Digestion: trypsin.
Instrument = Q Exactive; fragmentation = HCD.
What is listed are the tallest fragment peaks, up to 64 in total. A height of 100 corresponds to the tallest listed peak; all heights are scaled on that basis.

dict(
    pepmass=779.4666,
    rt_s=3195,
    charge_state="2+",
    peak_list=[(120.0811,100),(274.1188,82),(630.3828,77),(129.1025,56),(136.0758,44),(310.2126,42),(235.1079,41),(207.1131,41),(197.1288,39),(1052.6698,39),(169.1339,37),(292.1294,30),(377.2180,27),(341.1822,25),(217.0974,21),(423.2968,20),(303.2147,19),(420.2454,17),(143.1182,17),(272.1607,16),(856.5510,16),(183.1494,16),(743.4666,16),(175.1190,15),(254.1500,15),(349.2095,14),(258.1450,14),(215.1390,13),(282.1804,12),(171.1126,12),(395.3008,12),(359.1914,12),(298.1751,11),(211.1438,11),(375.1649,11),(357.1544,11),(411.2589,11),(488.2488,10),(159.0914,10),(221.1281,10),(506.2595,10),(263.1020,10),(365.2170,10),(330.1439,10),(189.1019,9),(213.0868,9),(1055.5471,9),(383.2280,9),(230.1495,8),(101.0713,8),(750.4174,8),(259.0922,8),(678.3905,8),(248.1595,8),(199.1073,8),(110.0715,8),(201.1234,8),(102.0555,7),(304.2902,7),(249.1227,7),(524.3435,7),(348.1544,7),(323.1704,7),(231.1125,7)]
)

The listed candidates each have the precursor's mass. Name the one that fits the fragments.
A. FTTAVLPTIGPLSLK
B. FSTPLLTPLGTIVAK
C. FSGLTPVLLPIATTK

Answer: C

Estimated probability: 0.99
Matched peaks: immonium F 120.08 | b3-H2O+ 274.12 | y6+ 630.38 | y1-H2O+ 129.10 | internal-PVL 310.21 | b2+ 235.11 | a2+ 207.11 | internal-PV 197.13 | y10+ 1052.67 | internal-PV-CO 169.13 | b3+ 292.13 | b2-H2O+ 217.10 | internal-PVLL 423.30 | y4+ 420.25 | internal-GL-CO 143.12 | internal-GLT 272.16 | y8+ 856.55 | internal-LP-CO 183.15 | y7+ 743.47 | internal-GLT-H2O 254.15 | y3+ 349.21 | internal-SGL 258.15 | internal-LT 215.14 | internal-PIA 282.18 | internal-GL 171.11 | internal-SGLT 359.19 | internal-TPV 298.18 | internal-LP 211.14 | internal-LTPV 411.26 | b5-H2O+ 488.25 | b5+ 506.26 | internal-PIAT 383.23 | y2-H2O+ 230.15 | y2+ 248.16 | internal-TP 199.11